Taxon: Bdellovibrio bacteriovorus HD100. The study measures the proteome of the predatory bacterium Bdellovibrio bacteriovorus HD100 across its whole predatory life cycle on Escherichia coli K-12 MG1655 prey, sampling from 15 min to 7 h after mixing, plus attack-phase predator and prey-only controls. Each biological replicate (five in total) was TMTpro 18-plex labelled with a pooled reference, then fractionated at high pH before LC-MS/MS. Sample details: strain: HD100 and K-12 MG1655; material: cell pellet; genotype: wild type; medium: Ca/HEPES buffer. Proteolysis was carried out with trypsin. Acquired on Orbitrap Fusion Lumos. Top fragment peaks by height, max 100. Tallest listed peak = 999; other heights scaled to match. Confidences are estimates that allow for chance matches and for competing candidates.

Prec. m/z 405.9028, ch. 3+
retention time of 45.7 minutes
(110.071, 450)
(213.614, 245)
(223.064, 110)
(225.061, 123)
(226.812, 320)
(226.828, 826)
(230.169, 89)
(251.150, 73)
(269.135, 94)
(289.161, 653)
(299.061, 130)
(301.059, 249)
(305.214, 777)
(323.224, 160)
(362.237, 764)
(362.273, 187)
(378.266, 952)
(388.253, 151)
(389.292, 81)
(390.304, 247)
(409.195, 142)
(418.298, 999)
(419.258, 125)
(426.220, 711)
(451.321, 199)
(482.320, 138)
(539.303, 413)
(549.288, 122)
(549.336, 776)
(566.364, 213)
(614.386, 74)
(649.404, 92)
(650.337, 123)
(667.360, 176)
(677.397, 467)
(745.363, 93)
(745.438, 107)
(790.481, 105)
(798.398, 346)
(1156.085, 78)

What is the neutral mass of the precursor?
The m/z less the proton mass (1.00728), all multiplied by 3, is 1214.687 Da.

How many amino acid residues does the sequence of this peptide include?
The peptide is 8 residues long.

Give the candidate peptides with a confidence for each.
{"(+304.21)-IMQLHGGR": 0.99}

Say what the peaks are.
{"289.161": "y(3)+", "426.220": "y(4)+", "213.614": "y(4)++", "539.303": "y(5)+", "667.360": "y(6)+", "798.398": "y(7)+", "418.298": "b(1)+", "549.336": "b(2)+", "677.397": "b(3)+", "790.481": "b(4)+", "409.195": "y(4)-NH3+", "650.337": "y(6)-NH3+", "390.304": "a(1)+", "649.404": "a(3)+", "251.150": "int. LH", "110.071": "H immonium", "305.214": "whole tag"}

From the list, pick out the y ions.
y3, y4, y5, y6 and y7.

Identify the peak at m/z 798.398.
m/z 798.398 corresponds to y(7)+, i.e. the last 7 residues (MQLHGGR), charge 1+.

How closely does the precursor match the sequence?
theoretical_mz=405.9032; error=-1.1 ppm.